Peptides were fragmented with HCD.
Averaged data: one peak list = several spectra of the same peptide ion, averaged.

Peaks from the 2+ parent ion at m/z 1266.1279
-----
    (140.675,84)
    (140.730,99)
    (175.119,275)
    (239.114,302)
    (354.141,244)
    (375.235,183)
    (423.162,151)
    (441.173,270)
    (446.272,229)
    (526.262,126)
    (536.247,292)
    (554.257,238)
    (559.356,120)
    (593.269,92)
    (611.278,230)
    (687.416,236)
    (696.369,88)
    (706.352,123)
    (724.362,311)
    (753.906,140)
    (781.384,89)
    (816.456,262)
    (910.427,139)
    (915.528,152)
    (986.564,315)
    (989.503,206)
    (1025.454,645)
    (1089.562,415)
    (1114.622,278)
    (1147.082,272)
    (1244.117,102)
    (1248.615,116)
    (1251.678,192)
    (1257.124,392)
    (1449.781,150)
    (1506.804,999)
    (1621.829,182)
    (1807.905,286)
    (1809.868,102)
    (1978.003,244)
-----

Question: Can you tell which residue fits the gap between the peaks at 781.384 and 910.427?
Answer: A difference of 129.043 is observed; it matches glutamate (E), residue mass 129.043.

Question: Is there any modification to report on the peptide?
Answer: Negative.

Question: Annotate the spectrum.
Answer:
y1	175.12
b2	239.11
b3	354.14
y3	375.24
b4-H2O	423.16
b4	441.17
y4	446.27
a5	526.26
b5-H2O	536.25
b5	554.26
y5	559.36
b6-H2O	593.27
b6	611.28
y6	687.42
a7	696.37
b7-H2O	706.35
b7	724.36
y14++	753.91
b8	781.38
y7	816.46
b9	910.43
y8	915.53
y9	986.56
y19++	989.50
b10	1025.45
y21++	1089.56
y10	1114.62
y22++	1147.08
y11	1251.68
p-H2O++	1257.12
y13	1449.78
y14	1506.80
y15	1621.83
y17	1807.91
y19	1978.00

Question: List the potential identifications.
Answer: {"THDSIGLGEDGPTHQAVEQLASLR": "99%"}

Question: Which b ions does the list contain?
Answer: b2, b3, b4, b5, b6, b7, b8, b9 and b10.